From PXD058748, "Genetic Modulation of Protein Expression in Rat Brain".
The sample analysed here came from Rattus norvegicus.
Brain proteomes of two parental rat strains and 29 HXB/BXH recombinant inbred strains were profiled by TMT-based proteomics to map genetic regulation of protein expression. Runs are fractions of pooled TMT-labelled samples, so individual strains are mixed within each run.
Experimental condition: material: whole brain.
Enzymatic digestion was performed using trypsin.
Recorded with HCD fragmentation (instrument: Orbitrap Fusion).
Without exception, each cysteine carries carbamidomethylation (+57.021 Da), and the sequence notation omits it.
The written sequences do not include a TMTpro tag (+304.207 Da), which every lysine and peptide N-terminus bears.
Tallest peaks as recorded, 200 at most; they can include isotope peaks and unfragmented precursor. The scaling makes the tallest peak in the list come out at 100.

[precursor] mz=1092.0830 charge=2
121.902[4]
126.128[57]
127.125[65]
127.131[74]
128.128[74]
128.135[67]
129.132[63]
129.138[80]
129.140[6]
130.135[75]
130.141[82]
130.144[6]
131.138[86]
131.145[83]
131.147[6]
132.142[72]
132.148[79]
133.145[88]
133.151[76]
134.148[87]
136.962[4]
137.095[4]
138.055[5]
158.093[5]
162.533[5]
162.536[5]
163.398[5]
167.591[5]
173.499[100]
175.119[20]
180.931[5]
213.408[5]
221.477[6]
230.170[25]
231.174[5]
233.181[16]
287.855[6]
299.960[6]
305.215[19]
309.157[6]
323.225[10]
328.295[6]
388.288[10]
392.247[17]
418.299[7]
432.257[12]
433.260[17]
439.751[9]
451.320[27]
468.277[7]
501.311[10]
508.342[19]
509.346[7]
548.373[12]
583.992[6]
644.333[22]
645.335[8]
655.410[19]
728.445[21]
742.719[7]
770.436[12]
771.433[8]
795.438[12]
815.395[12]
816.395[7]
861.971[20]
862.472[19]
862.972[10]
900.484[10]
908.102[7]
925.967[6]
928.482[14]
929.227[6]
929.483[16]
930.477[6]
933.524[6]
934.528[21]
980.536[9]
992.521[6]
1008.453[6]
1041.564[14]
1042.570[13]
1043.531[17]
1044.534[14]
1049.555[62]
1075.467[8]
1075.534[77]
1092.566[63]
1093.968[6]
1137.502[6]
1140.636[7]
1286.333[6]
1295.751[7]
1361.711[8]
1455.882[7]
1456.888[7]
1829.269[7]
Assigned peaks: 133.145 = reporter, 134.148 = reporter, 131.138 = reporter, 131.145 = reporter, 130.141 = reporter, 129.138 = reporter, 132.148 = reporter, 133.151 = reporter, 130.135 = reporter, 128.128 = reporter, 127.131 = reporter, 132.142 = reporter, 128.135 = reporter, 127.125 = reporter, 129.132 = reporter, 126.128 = reporter, 451.320 = y1, 644.333 = b3, 305.215 = tag ion, 508.342 = y2, 655.410 = y3, 392.247 = b1, 1043.531 = y7, 929.483 = b6 M+1, 1041.564 = b7, 1044.534 = y7 M+1, 928.482 = b6, 1042.570 = b7 M+1, 770.436 = y4, 815.395 = b5, 501.311 = a2, 900.484 = a6, 645.335 = b3 M+1, 771.433 = y4 M+1, 1140.636 = b8, 816.395 = b5 M+1, 509.346 = y2 M+1, 131.147 = reporter, 130.144 = reporter, 129.140 = reporter
Best match: SHDGNLLVSADDFGK 0.99
Molecular formula: C83[13C]14H153N21[15N]4O31; Calculated mass: 2182.1515 Da; Intensity explained: 66%; Bonds covered: 10 of 14; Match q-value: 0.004; Protein match: Echinoderm microtubule-associated protein-like 2 (Eml2, Q6P6T4); Position in protein: 582-596; Species: Rattus norvegicus